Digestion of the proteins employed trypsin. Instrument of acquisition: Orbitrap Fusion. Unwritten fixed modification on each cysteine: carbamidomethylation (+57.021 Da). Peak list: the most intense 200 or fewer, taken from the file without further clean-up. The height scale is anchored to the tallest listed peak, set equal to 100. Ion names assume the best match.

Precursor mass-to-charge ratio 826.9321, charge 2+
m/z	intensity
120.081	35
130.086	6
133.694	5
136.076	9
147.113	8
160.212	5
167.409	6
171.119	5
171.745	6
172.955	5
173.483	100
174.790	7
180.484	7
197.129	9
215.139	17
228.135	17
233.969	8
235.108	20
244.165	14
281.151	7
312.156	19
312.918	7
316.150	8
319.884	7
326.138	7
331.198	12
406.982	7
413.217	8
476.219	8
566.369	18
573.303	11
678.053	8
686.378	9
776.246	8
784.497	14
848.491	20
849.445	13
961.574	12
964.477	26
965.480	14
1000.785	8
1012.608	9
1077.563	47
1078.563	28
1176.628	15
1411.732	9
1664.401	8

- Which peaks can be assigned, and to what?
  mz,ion
147.113,y1
244.165,y2
331.198,y3
573.303,y5
686.378,y6
849.445,y7
964.477,y8
1077.563,y9
1176.628,y10
130.086,y1-NH3
312.156,b3-H2O
215.139,a2
120.081,imm(F)
136.076,imm(Y)
965.480,y8 13C
1078.563,y9 13C

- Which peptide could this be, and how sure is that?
  ELSFVLDYINQSPK
Est. probability: 99%
Runners-up: n/a